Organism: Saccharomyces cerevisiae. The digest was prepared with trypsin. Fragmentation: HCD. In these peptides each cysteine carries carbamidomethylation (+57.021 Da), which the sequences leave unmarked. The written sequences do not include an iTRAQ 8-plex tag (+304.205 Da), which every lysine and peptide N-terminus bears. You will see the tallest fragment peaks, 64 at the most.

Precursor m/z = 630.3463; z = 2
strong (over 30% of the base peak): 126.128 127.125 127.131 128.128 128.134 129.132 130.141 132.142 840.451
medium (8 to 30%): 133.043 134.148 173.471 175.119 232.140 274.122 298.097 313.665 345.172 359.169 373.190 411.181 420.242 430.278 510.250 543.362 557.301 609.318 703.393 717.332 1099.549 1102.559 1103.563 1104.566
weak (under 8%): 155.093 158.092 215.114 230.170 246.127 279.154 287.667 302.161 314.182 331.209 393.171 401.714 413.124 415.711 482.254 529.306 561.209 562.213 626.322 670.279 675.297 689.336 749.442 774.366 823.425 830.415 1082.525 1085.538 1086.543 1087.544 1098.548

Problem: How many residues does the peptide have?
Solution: The peptide is 8 residues long.

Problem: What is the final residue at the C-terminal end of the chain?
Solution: Arginine, symbol R.

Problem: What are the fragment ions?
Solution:
| m/z | ion |
|---|---|
| 175.119 | y1 +R |
| 232.140 | y2 +G |
| 331.209 | y3 +V |
| 430.278 | y4 +V |
| 543.362 | y5 +I |
| 703.393 | y6 +C |
| 840.451 | y7 +H |
| 420.242 | b1 +D |
| 557.301 | b2 +H |
| 717.332 | b3 +C |
| 830.415 | b4 +I |
| 415.711 | b4++ |
| 158.092 | y1-NH3 |
| 215.114 | y2-NH3 |
| 314.182 | y3-NH3 |
| 823.425 | y7-NH3 |
| 529.306 | a2 |
| 689.336 | a3 |
| 373.190 | CIV internal |
| 411.181 | HCI internal |
| 510.250 | HCIV internal |
| 133.043 | imm. C(cam) |

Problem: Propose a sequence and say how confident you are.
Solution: DHCIVVGR (0.99)

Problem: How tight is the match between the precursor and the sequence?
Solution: That is an error of +1.7 ppm, since the calculated m/z is 630.3452.

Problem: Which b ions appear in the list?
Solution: b1, b2, b3 and b4.